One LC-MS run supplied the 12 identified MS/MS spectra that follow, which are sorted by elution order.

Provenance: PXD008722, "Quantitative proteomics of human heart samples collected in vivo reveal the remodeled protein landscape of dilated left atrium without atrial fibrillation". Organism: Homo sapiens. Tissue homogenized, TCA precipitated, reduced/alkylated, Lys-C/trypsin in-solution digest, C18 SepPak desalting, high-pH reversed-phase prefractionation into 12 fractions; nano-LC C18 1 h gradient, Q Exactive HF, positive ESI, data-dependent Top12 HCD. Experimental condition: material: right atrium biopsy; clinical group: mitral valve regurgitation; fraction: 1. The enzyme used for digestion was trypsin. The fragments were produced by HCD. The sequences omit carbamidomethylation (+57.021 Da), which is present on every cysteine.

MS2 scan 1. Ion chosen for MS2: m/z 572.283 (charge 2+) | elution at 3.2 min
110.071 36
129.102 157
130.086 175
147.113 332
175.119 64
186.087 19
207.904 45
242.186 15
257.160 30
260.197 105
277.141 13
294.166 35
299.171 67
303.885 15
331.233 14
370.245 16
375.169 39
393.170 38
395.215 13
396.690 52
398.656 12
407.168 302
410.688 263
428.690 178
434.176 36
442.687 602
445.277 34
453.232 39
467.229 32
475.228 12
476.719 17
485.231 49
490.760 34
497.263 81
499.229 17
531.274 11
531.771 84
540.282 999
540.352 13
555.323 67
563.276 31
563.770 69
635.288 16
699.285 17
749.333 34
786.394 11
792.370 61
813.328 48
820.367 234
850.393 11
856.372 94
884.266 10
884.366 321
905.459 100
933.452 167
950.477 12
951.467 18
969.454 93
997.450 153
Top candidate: HREM(+15.99)ENAIK - 99%
Peak assignments: 540.282 parent-64^2, 442.687 b7^2, 147.113 y1, 884.366 b7, 407.168 b6^2, 820.367 b7-64, 130.086 y1-17, 933.452 b8-64, 129.102 y1-18, 997.450 b8, 260.197 y2, 856.372 a7, 969.454 a8, 563.770 parent-17^2, 299.171 int(NAI), 813.328 b6, 434.176 b7-17^2, 110.071 imm. H, 294.166 b2, 445.277 y4, 749.333 b6-64, 563.276 parent-18^2, 186.087 int(NA), 499.229 b8^2, 699.285 b5, 635.288 b5-64, 242.186 y2-18, 331.233 y3, 277.141 b2-17, 395.215 a3, 398.656 b6-17^2, 786.394 y7-64, 850.393 y7

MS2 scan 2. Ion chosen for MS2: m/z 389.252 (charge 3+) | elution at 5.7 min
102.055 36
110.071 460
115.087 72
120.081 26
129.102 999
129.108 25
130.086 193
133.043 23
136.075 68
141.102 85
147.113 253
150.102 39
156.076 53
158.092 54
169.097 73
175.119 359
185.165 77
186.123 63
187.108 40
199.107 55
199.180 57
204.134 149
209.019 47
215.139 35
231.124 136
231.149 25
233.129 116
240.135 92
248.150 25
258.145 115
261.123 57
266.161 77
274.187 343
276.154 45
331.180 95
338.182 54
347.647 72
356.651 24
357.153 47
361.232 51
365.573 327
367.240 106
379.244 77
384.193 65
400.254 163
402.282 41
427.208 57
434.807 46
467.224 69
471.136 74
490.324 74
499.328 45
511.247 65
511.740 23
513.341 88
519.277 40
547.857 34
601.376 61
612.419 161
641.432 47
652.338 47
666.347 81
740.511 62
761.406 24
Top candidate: APEKKPLVKR - 99%
Peak assignments: 175.119 y1, 365.573 y9^3, 612.419 y5, 141.102 a2, 490.324 y8-18^2, 169.097 b2, 740.511 y6, 158.092 y1-17, 434.807 y7^2, 499.328 y8^2, 402.282 y3, 102.055 imm. E, 547.857 y9^2

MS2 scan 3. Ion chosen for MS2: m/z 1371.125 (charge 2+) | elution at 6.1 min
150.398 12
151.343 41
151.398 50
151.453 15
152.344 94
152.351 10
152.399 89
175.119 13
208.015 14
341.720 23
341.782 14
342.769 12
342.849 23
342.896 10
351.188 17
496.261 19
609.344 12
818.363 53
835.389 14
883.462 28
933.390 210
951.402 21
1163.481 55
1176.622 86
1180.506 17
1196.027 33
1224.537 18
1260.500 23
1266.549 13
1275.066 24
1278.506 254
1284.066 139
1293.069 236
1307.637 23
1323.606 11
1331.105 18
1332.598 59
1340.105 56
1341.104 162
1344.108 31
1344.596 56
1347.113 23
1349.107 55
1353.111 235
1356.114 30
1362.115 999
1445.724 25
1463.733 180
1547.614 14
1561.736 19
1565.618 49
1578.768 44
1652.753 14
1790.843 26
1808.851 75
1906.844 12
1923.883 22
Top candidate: GHRGHGSEDTEDSAEHRHHLPSHR - 90%
Peak assignments: 1362.115 parent-18^2, 1278.506 b12, 933.390 b9, 1463.733 y12, 1284.066 b23^2, 1176.622 y9, 1808.851 y15, 1163.481 b11, 818.363 b8, 1565.618 b15, 1578.768 y13, 1196.027 y21^2, 883.462 y7, 1790.843 y15-18, 1445.724 y12-18, 1275.066 b23-18^2, 1260.500 b12-18, 1923.883 y16, 1561.736 y13-17, 496.261 y4, 351.188 b3, 1547.614 b15-18, 175.119 y1, 609.344 y5, 1906.844 y16-17

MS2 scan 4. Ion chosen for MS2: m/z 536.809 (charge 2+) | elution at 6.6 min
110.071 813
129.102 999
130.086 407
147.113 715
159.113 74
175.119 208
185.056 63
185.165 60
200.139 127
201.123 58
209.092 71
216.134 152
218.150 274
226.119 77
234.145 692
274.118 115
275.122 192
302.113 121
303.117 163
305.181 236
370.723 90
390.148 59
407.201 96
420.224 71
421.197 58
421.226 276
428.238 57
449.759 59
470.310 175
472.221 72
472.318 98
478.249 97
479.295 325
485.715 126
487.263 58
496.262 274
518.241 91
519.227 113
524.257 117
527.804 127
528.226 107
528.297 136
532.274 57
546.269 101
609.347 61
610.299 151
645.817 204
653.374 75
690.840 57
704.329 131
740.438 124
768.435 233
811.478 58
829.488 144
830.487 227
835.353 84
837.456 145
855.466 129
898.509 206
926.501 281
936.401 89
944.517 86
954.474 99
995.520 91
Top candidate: DKSRAPISAK - 99%
Peak assignments: 129.102 y1-18, 147.113 y1, 130.086 y1-17, 479.295 y9^2, 926.501 b9, 218.150 y2, 305.181 y3, 768.435 b7, 898.509 a9, 216.134 a2, 837.456 b8-18, 829.488 y8, 528.297 parent-17^2, 855.466 b8, 200.139 y2-18, 527.804 parent-18^2, 740.438 a7, 226.119 b2-18, 811.478 y8-18, 201.123 y2-17, 487.263 b4, 428.238 b8^2

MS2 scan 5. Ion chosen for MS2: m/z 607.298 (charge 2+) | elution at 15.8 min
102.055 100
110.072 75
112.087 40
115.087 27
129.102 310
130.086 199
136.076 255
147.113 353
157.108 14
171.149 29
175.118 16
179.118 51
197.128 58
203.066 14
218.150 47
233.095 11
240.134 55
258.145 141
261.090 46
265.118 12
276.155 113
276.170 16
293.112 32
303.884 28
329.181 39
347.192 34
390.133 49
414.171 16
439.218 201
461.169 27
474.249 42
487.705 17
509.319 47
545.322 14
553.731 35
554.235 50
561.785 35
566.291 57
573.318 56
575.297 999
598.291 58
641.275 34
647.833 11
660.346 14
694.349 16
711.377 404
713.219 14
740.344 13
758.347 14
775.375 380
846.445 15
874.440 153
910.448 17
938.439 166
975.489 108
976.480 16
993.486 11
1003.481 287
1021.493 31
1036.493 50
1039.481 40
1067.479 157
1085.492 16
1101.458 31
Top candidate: RM(+15.99)GIVSDYEK - 99%
Peak assignments: 575.297 parent-64^2, 711.377 b7-64, 775.375 b7, 147.113 y1, 129.102 y1-18, 1003.481 b9-64, 136.076 imm. Y, 439.218 y3, 130.086 y1-17, 938.439 b8, 1067.479 b9, 874.440 b8-64, 258.145 y2-18, 276.155 y2, 102.055 imm. E, 598.291 parent-18^2, 573.318 b5, 509.319 b5-64, 474.249 b4, 112.087 imm. R-17, 1039.481 y9-18, 641.275 y5, 910.448 y8, 758.347 b7-17, 660.346 b6, 545.322 a5, 740.344 y6, 993.486 y9-64

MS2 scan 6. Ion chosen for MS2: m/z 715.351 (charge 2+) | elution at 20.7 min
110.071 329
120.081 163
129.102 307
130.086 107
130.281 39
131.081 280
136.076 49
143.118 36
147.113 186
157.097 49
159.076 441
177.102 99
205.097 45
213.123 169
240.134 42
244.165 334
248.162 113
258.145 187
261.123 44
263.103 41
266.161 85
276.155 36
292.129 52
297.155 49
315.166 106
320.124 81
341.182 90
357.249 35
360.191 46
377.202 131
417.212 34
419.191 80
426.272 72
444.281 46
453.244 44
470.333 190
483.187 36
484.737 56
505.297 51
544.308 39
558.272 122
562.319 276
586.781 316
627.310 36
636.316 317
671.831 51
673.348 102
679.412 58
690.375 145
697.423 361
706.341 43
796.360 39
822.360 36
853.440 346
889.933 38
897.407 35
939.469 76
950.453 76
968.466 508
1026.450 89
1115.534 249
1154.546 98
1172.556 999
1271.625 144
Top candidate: SAVGFDYQGKTEK - 99%
Peak assignments: 1172.556 y10, 968.466 y8, 159.076 b2, 853.440 y7, 636.316 y11^2, 586.781 y10^2, 129.102 y1-18, 131.081 a2, 562.319 y5, 1115.534 y9, 258.145 b3, 147.113 y1, 120.081 imm. F, 690.375 y6, 1271.625 y11, 377.202 y3, 558.272 y9^2, 130.086 y1-17, 315.166 b4, 673.348 y6-17, 177.102 int(GF-28), 1154.546 b11, 320.124 int(GFD), 419.191 int(VGFD), 950.453 y8-18, 484.737 y8^2, 292.129 int(YQ), 505.297 y4, 671.831 y12^2, 136.076 imm. Y, 157.097 int(VG), 297.155 b4-18, 205.097 int(GF), 706.341 parent-18^2, 240.134 b3-18, 263.103 int(FD), 544.308 y5-18, 276.155 y2, 483.187 int(GFDY), 627.310 y11-18^2

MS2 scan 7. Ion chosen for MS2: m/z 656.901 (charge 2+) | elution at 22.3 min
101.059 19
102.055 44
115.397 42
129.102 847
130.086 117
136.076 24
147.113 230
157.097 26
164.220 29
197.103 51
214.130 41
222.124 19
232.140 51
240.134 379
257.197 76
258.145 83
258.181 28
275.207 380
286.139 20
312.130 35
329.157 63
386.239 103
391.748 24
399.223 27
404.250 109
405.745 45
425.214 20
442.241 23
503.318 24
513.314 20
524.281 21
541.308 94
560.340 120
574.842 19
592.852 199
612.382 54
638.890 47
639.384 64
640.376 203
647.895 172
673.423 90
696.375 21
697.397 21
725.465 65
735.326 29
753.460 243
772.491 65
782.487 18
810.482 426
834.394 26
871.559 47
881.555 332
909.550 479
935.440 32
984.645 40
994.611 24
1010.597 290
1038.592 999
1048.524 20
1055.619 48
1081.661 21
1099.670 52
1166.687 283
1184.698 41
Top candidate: GRDIVVLGVEKK - 99%
Peak assignments: 1038.592 b10, 129.102 y1-18, 909.550 b9, 810.482 b8, 275.207 y2, 240.134 int(EK-18), 881.555 a9, 1010.597 a10, 1166.687 b11, 753.460 b7, 147.113 y1, 640.376 b6, 647.895 parent-18^2, 560.340 y5, 130.086 y1-17, 404.250 y3, 386.239 y3-18, 541.308 b5, 673.423 y6, 258.145 int(EK), 257.197 y2-18, 772.491 y7, 725.465 a7, 329.157 b3, 612.382 a6, 1099.670 y10, 197.103 b2-17, 871.559 y8, 405.745 b8^2, 102.055 imm. E, 214.130 b2, 984.645 y9, 312.130 b3-17, 258.181 y2-17, 399.223 int(LGVE), 157.097 int(GV), 503.318 y4, 442.241 b4, 524.281 b5-17, 1081.661 y10-18, 513.314 a5, 286.139 int(GVE), 425.214 b4-17, 574.842 b11-18^2, 782.487 a8

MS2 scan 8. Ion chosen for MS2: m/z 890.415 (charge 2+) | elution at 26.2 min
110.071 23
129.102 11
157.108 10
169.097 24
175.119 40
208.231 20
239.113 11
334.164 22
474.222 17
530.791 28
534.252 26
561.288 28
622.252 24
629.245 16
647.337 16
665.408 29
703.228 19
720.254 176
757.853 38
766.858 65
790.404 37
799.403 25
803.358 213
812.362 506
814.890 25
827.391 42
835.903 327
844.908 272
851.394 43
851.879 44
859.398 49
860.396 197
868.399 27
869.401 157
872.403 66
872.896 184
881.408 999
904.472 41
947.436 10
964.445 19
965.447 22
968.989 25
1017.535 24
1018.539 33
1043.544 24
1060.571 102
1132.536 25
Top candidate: RCCQDGVTRLPMMR - 90%
Peak assignments: 881.408 parent-18^2, 812.362 y13^2, 803.358 b13^2, 720.254 b5, 1060.571 y9, 175.119 y1, 530.791 y9^2, 534.252 y4, 1043.544 y9-17, 703.228 b5-17, 647.337 y5, 157.108 y1-18

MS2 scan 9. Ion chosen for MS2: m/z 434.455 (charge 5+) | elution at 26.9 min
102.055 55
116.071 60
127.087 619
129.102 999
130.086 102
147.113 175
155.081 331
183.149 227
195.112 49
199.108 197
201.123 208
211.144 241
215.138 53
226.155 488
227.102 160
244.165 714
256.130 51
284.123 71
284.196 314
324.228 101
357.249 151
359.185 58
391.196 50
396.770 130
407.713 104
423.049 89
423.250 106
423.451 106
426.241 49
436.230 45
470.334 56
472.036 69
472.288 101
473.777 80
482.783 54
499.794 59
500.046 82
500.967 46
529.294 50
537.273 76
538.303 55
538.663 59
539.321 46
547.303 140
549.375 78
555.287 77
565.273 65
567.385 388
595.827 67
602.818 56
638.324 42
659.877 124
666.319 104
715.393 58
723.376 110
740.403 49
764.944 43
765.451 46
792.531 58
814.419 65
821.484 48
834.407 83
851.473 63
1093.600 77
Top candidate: GPEPARETPAKLEPKPIIPK - 90%
Peak assignments: 129.102 y1-18, 244.165 y2, 127.087 a2, 226.155 y2-18, 567.385 y5, 155.081 b2, 284.196 y5^2, 147.113 y1, 357.249 y3, 396.770 y7^2, 423.250 y19^5 13C, 423.451 y19^5 13C2, 130.086 y1-17, 324.228 int(PII), 423.049 y19^5, 549.375 int(PKPII), 555.287 int(PARET), 284.123 b3, 792.531 y7, 470.334 y4, 102.055 imm. E, 256.130 a3, 539.321 int(PAKLE)

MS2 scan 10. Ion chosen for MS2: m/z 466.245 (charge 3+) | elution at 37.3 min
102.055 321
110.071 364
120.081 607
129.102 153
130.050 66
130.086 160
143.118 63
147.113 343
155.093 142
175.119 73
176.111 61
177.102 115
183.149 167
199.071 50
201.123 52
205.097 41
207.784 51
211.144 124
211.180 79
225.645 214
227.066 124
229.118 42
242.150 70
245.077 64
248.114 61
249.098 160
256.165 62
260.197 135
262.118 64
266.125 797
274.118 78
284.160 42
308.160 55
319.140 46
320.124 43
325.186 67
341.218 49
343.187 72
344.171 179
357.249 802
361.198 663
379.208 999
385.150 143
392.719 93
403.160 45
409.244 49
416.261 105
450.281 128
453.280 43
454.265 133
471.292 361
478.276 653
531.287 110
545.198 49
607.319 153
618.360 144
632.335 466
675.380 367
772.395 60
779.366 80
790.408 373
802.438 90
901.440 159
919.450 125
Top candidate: HQLVEDGFNPLK - 99%
Peak assignments: 379.208 b3, 357.249 y3, 266.125 b2, 361.198 b3-18, 478.276 b4, 120.081 imm. F, 790.408 y7, 675.380 y6, 110.071 imm. H, 471.292 y4, 147.113 y1, 102.055 imm. E, 183.149 int(PL-28), 249.098 b2-17, 130.086 y1-17, 901.440 y8-18, 129.102 y1-18, 607.319 b5, 618.360 y5, 260.197 y2, 454.265 y4-17, 450.281 a4, 919.450 y8, 227.066 int(ED-18), 211.144 int(PL), 177.102 int(GF-28), 779.366 b7, 242.150 int(QL), 325.186 int(NPL), 262.118 int(FN), 245.077 int(ED), 248.114 b2-18, 772.395 y7-18, 201.123 int(VE-28), 341.218 int(QLV), 319.140 int(GFN), 320.124 int(DGF), 453.280 y4-18, 229.118 int(VE), 205.097 int(GF)

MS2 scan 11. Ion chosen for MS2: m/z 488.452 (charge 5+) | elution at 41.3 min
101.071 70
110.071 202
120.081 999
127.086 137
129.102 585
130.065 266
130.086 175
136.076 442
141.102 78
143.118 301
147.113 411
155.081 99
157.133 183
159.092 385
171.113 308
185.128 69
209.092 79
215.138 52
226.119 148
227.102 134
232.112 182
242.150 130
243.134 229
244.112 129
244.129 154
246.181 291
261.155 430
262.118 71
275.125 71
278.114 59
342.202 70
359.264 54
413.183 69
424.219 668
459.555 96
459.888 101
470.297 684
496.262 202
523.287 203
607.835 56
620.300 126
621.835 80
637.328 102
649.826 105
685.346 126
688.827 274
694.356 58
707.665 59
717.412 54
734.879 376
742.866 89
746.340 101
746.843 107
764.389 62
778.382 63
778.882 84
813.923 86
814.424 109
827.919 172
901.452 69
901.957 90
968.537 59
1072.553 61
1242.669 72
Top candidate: VALQAEKLDHHPEWFNVYNK - 99%
Peak assignments: 120.081 imm. F, 424.219 y3, 129.102 y1-18, 136.076 imm. Y, 261.155 y2, 147.113 y1, 159.092 imm. W, 734.879 b13^2, 171.113 b2, 143.118 a2, 523.287 y4, 110.071 imm. H, 157.133 int(AL-28), 130.086 y1-17, 827.919 b14^2, 244.129 y2-17, 227.102 int(PE), 242.150 int(LQ), 620.300 y5-17, 637.328 y5, 901.957 b15^2 13C, 621.835 b11^2, 209.092 int(PE-18), 275.125 int(HH), 262.118 int(FN), 101.071 imm. Q, 413.183 int(PEW), 901.452 b15^2, 185.128 int(AL), 278.114 int(YN), 968.537 b9

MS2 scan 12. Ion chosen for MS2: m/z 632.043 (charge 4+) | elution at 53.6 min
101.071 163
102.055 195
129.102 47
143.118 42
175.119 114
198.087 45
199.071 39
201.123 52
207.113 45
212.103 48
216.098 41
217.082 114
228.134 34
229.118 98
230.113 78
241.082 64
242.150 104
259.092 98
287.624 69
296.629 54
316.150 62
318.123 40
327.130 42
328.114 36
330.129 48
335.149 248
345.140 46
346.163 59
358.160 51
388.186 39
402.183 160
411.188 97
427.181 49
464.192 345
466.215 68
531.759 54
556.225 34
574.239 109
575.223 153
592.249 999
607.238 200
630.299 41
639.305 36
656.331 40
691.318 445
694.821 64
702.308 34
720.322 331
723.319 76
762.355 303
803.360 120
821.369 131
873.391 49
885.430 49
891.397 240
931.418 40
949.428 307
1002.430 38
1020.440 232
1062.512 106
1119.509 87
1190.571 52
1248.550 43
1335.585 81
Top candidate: KM(+15.99)ESDLTQLQSEVEEAVQECR - 99%
Peak assignments: 592.249 y4, 691.318 y5, 464.192 y3, 720.322 b6, 949.428 b8, 762.355 y6, 335.149 y2, 891.397 y7, 1020.440 y8, 607.238 b5, 102.055 imm. E, 101.071 imm. Q, 402.183 b7-18^2, 575.223 y4-17, 821.369 b7, 803.360 b7-18, 217.082 int(ES), 175.119 y1, 574.239 y4-18, 1062.512 b9, 242.150 int(QL), 229.118 int(DL), 259.092 int(EE), 411.188 b7^2, 1119.509 y9, 1335.585 y11, 230.113 int(TQ), 723.319 y12-18^2, 287.624 y4-18^2, 466.215 b8-18^2, 241.082 int(EE-18), 694.821 b12-18^2, 316.150 int(SDL), 346.163 y5^2, 296.629 y4^2, 531.759 b9^2, 201.123 int(DL-28), 1190.571 b10, 358.160 int(EVE), 873.391 y7-18, 885.430 b8-64, 330.129 int(EEA), 212.103 int(TQ-18), 345.140 int(QSE), 198.087 int(QS-18), 1248.550 y10, 327.130 int(QSE-18), 216.098 int(QS), 630.299 b11-18^2, 931.418 b8-18, 318.123 y2-17, 199.071 int(ES-18), 1002.430 y8-18, 639.305 b11^2, 228.134 int(VQ), 702.308 b6-18